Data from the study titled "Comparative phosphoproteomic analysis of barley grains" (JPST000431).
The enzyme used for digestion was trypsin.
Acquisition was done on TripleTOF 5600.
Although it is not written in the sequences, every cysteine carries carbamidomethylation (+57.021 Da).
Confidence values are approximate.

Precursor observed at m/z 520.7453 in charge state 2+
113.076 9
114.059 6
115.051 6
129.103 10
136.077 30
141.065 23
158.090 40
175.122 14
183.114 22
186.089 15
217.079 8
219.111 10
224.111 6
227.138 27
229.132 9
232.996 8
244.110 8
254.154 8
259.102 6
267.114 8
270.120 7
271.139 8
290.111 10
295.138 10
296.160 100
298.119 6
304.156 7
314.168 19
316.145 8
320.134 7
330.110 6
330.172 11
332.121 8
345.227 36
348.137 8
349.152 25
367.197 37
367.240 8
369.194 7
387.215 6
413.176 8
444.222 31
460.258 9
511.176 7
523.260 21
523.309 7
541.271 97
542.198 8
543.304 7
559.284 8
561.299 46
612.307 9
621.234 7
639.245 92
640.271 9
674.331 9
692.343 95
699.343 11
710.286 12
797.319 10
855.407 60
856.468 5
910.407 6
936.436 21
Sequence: NAYMTDVAR
Confidence in the match: 99%
Next best: n/a
Elemental formula: C43H69N13O15S
Share of listed intensity explained: 32%
Cleavages seen: 6 of 8
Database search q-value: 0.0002
Precursor neutral mass: 1039.476 Da
Order not fixed by the main ion series: N1-A2, V7-A8
Assigned peaks:
* 136.077 = imm Y
* 158.090 = a2
* 175.122 = y1
* 186.089 = b2
* 229.132 = y2-NH3
* 345.227 = y3
* 349.152 = b3
* 460.258 = y4
* 561.299 = y5
* 674.331 = y6-H2O
* 692.343 = y6
* 855.407 = y7